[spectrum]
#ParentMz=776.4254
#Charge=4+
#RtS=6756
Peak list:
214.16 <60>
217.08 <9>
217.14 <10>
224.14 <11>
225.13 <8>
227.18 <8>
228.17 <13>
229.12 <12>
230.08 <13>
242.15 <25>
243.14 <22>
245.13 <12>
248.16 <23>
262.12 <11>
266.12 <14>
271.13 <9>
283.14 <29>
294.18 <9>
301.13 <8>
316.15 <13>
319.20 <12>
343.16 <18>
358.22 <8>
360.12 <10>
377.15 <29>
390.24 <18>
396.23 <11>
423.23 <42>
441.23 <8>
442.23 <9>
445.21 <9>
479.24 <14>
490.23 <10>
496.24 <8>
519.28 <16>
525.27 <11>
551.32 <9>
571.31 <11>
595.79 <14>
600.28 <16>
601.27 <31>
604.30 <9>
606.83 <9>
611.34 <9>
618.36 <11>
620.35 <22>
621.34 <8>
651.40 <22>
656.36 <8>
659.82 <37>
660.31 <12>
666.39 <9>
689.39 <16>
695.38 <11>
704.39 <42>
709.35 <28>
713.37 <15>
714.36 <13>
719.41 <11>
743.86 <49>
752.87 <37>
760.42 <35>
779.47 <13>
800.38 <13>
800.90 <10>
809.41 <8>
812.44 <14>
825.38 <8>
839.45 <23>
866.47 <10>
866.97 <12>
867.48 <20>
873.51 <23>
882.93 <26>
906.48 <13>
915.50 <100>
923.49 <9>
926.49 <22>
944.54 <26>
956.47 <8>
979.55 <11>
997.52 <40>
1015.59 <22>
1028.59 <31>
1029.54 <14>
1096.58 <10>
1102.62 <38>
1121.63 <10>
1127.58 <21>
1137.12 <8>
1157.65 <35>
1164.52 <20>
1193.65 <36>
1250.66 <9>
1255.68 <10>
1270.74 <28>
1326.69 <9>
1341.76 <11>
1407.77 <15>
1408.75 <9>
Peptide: QLFNDLVSEVKPPIDPAHSAAIAAVEAATK
ID confidence: 0.99
Next best: none found
Modifications: none | Elemental formula: C139H224N36O44 | Error: +10.6 ppm
Ion assignments:
915.50: y19(2+)
214.16: a2
704.39: y15(2+)
423.23: internal-PPID
1102.62: y12
760.42: y8
601.27: b5-NH3
377.15: internal-FND
944.54: y10
242.15: b2
248.16: y2
873.51: y9
839.45: b15-H2O(2+)
620.35: y13(2+)
1015.59: y11
1127.58: b10-H2O
867.48: y26(3+)
343.16: internal-NDL
390.24: y4
519.28: y5
689.39: y7
600.28: b5-H2O
1407.77: y15
713.37: b6-H2O
812.44: b7-H2O
714.36: b6-NH3
228.17: internal-VK
906.48: y19-H2O(2+)
316.15: internal-VSE
230.08: internal-ND
319.20: y3
866.97: y18(2+)
229.12: internal-DL
618.36: y6
224.14: b2-H2O
262.12: internal-FN
695.38: y15-H2O(2+)
979.55: y20(2+)
1255.68: b11-H2O
490.23: internal-LFND
923.49: b17-H2O(2+)
611.34: y13-H2O(2+)
217.08: internal-SE
442.23: internal-NDLV
225.13: b2-NH3
1137.12: y23(2+)

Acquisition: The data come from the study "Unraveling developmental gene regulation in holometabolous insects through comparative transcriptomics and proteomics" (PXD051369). Organism(s): Bombyx mori. Enzyme: trypsin. The fragmentation method was HCD, and the measurements were made on Orbitrap Exploris 480.